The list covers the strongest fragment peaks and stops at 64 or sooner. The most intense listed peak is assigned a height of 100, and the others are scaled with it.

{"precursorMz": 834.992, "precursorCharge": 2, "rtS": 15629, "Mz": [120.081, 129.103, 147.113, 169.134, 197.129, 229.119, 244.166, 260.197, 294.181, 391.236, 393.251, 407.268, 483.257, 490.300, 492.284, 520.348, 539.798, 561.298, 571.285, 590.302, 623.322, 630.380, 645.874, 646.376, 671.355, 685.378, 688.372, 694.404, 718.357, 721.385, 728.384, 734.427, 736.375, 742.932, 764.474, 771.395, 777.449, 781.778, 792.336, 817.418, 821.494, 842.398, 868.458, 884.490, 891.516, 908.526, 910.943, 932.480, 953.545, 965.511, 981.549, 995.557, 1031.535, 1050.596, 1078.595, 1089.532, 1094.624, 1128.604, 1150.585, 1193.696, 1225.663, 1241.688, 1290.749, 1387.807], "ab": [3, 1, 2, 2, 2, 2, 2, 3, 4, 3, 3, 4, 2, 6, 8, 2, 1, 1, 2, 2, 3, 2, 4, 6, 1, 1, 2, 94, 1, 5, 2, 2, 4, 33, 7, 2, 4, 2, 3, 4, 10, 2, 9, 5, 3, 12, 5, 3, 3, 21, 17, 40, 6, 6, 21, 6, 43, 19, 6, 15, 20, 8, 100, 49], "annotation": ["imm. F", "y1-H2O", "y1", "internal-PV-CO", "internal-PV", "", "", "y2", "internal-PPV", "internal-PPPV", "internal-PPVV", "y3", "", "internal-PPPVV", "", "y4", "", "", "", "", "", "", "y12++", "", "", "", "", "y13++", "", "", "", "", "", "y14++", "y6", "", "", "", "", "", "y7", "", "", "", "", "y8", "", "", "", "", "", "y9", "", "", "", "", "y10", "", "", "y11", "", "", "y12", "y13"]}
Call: IAPPPVVSSGPFLFIK, probability 99%
Mods: none
Molecular formula: C83H129N17O19
Explained intensity: 66%
Cleavages seen: 13 of 15
Protein: Neuropilin-1 (NRP1, O14786)
Residues: 107-122
Precursor neutral mass: 1667.969 Da

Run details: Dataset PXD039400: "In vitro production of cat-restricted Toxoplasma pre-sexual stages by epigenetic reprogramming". Organisms in this study: Homo sapiens and Toxoplasma gondii RH. The sample was digested using trypsin. Source instrument: Q Exactive HF.